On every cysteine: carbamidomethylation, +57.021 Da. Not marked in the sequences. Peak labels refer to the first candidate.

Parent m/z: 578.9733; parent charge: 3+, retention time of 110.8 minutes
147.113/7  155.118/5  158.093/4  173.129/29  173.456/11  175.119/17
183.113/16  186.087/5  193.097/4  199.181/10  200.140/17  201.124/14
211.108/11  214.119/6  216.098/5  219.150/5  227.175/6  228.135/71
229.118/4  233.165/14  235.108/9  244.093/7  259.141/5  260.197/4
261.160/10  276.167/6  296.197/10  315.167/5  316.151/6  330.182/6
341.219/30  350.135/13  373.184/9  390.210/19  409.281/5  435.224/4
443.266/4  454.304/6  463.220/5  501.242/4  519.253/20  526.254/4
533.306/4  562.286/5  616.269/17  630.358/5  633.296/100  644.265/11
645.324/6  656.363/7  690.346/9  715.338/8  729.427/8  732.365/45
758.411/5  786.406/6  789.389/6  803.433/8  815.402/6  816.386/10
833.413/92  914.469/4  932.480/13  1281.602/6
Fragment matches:
175.119: y1 +R
276.167: y2 +T
390.210: y3 +N
519.253: y4 +E
633.296: y5 +N
732.365: y6 +V
833.413: y7 +T
932.480: y8 +V
1281.602: y11 +SDF
228.135: b2 +LN
341.219: b3 +I
454.304: b4 +L
656.363: b6 +SD
803.433: b7 +F
158.093: y1-NH3
259.141: y2-NH3
373.184: y3-NH3
501.242: y4-H2O
616.269: y5-NH3
715.338: y6-NH3
815.402: y7-H2O
816.386: y7-NH3
914.469: y8-H2O
211.108: b2-NH3
786.406: b7-NH3
200.140: a2
173.129: internal LS-CO
183.113: internal LS-H2O
199.181: internal IL-CO
201.124: internal LS
214.119: internal VN
216.098: internal NT
227.175: internal IL
244.093: internal NE
315.167: internal TVN
316.151: internal LSD
350.135: internal SDF
463.220: internal LSDF
Likeliest peptide: LNILSDFVTVNENTR (confident)
Modifications: none; Chemical formula: C75H123N21O26; Precursor mass error: +1.9 ppm; Share of listed intensity explained: 79%; Bonds covered: 12 of 14; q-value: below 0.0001; Taxon: Fusobacterium nucleatum; Order not shown by the fragments: L1-N2, S5-D6

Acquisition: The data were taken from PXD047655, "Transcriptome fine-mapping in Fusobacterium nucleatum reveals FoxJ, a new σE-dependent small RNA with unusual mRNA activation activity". Organism(s): Fusobacterium nucleatum subsp. nucleatum ATCC 23726. Digestion protease: trypsin. Fragmentation was carried out by HCD, with Orbitrap Fusion as the instrument.